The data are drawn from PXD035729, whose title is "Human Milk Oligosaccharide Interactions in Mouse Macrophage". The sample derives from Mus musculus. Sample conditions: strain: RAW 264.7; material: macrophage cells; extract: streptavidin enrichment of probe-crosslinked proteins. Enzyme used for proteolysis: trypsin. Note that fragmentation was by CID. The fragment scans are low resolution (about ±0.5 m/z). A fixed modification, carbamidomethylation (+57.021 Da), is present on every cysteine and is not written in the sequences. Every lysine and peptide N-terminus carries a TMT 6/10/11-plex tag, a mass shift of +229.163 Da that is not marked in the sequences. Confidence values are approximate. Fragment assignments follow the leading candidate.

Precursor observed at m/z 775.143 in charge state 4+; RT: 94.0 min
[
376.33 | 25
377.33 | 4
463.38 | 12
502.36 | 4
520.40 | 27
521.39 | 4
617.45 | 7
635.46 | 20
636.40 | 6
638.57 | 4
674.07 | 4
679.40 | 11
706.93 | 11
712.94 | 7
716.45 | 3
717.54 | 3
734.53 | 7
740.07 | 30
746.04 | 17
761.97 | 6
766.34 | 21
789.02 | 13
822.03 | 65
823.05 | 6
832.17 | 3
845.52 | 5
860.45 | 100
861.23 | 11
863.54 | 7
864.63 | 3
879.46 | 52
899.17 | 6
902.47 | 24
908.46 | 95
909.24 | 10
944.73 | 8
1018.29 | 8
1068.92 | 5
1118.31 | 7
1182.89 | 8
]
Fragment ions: 376.33 -> y1 | 463.38 -> y2 | 520.40 -> y3 | 635.46 -> y4 | 734.53 -> y5 | 863.54 -> y6 | 638.57 -> b9^2 | 674.07 -> b10^2 | 832.17 -> b13^2 | 860.45 -> b14^2 | 944.73 -> b16^2 | 1018.29 -> b17^2 | 679.40 -> b17^3 | 1118.31 -> b19^2 | 746.04 -> b19^3 | 1182.89 -> b20^2 | 789.02 -> b20^3 | 822.03 -> b21^3 | 879.46 -> b23^3 | 908.46 -> b24^3 | 502.36 -> y3-H2O | 617.45 -> y4-H2O | 716.45 -> y5-H2O | 845.52 -> y6-H2O | 377.33 -> y1 13C | 521.39 -> y3 13C | 636.40 -> y4 13C | 864.63 -> y6 13C
Interpretation: LHDEDHTVVASNN(deam)GPAFTVEVDGSK (75%) / LHDEDHTVVASN(deam)NGPAFTVEVDGSK (15%)
The peaks do not settle the modification site.
Protein: Propionyl-CoA carboxylase alpha chain, mitochondrial (Pcca, Q91ZA3); Species: Mus musculus; Measured neutral mass: 3096.543 Da